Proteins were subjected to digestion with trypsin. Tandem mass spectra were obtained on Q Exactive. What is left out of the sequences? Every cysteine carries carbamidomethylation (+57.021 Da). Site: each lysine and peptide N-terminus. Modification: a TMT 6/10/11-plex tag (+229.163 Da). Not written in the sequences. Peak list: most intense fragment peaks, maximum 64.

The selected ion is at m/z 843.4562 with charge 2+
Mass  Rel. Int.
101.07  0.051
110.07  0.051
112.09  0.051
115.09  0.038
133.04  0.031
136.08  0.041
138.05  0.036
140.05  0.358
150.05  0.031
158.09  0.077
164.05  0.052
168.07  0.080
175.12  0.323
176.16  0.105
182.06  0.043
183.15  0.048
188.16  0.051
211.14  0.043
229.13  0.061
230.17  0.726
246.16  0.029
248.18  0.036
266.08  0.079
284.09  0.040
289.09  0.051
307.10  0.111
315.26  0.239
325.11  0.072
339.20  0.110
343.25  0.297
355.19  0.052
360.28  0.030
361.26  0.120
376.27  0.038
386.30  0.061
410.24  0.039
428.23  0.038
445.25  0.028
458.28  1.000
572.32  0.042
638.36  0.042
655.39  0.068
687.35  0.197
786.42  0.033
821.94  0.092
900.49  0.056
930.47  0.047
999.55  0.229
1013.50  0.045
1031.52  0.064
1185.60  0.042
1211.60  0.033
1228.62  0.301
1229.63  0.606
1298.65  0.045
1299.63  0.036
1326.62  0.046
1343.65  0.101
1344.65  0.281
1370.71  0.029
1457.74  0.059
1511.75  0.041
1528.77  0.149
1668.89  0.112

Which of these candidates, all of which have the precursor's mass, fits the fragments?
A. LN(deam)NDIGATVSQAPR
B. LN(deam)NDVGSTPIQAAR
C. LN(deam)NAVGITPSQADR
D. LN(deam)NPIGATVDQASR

(B)

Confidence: 0.99
Interpreted peaks: imm Q (101.07), imm R-NH3 (112.09), y1-NH3 (158.09), y1 (175.12), int PI-CO (183.15), int PI (211.14), y2-NH3 (229.13), cleaved tag (230.17), y2 (246.16), a1 (315.26), int PIQ (339.20), b1 (343.25), int PIQA (410.24), y4-NH3 (428.23), y4 (445.25), b2 (458.28), b3 (572.32), y6-NH3 (638.36), y6 (655.39), b4 (687.35), b5 (786.42), y9 (900.49), b7 (930.47), y10 (999.55), b8-H2O (1013.50), b8 (1031.52), y12-NH3 (1211.60), y12 (1228.62), y13-NH3 (1326.62), y13 (1343.65)